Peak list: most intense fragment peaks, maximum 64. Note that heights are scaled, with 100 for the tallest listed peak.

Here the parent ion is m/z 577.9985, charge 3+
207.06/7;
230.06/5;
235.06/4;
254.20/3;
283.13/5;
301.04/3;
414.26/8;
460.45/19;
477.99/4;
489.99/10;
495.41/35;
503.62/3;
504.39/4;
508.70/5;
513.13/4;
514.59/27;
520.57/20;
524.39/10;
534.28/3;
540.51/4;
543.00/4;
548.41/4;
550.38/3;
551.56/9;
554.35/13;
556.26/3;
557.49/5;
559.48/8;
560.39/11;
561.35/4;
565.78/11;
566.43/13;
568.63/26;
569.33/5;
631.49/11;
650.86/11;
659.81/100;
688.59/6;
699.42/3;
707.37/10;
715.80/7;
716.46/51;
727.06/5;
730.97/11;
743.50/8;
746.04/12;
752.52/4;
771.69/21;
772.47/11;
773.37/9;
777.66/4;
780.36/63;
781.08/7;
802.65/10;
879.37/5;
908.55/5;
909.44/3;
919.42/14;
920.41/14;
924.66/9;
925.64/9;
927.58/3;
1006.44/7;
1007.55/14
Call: ATQLGTIANETIK(+8.01)EVK(+8.01)
Confidence: 0.90
Alternative assignments: none
Monoisotopic mass: 1730.9749 Da
Error: -0.7 ppm
Bonds covered: 6 of 15
Protein match: Uncharacterized protein (NWMN_1645, A0A0H3K8U0)
Residues: 53-68
Protein's organism: Staphylococcus aureus
Order not shown by the fragments: A1-T2, T6-I7, A8-E14, V15-K16
Matched peaks: 254.20 y2, 283.13 b3-H2O, 301.04 b3, 414.26 b4, 524.39 y9++, 554.35 b6-H2O or y15+++, 631.49 y11++, 650.86 y12-H2O++, 659.81 y12++, 707.37 y13-H2O++, 716.46 y13++, 730.97 b14-H2O++, 771.69 y14-H2O++, 780.36 y14++

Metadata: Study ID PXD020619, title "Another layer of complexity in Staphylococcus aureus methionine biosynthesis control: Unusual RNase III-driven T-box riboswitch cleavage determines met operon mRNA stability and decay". organism=Staphylococcus aureus subsp. aureus str. Newman. Digestion enzyme: trypsin. MS/MS fragmentation: CID. Low-resolution MS/MS; allow 0.5 m/z on fragment masses.